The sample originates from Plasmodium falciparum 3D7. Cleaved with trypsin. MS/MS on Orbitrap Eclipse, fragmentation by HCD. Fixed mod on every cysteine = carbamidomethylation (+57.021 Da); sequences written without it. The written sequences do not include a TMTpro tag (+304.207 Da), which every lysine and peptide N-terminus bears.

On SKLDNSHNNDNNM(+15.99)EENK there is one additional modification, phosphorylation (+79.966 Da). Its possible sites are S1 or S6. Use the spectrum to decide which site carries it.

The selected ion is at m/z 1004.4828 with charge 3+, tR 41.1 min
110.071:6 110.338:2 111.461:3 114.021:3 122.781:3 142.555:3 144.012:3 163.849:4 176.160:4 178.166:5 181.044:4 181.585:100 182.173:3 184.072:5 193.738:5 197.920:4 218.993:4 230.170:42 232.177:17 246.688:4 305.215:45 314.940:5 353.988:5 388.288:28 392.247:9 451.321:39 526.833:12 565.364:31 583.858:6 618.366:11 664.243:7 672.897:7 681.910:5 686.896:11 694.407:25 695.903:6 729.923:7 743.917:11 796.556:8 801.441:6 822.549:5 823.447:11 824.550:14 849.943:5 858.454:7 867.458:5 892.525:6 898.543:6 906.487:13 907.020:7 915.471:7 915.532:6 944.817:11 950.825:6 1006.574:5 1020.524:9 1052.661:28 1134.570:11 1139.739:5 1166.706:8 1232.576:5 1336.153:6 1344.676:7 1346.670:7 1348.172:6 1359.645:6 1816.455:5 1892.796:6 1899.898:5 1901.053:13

With the modification at S6, the peptide reads SKLDNS(+79.97)HNNDNNM(+15.99)EENK. S6 accounts for b4^2 at 526.833, b2 at 824.550 and b4 at 1052.661, which S1 cannot do.

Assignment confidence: 99%
Matched peaks:
mz,ion
451.321,y1
565.364,y2
694.407,y3
823.447,y4
392.247,b1
824.550,b2
1052.661,b4
526.833,b4^2
1166.706,b5
583.858,b5^2
906.487,y5-CH4SO
1020.524,y6-CH4SO
1134.570,y7-CH4SO
618.366,b6-H3PO4^2
686.896,b7-H3PO4^2
743.917,b8-H3PO4^2
858.454,b10-H3PO4^2
915.471,b11-H3PO4^2
796.556,a2
110.071,H immonium
305.215,whole tag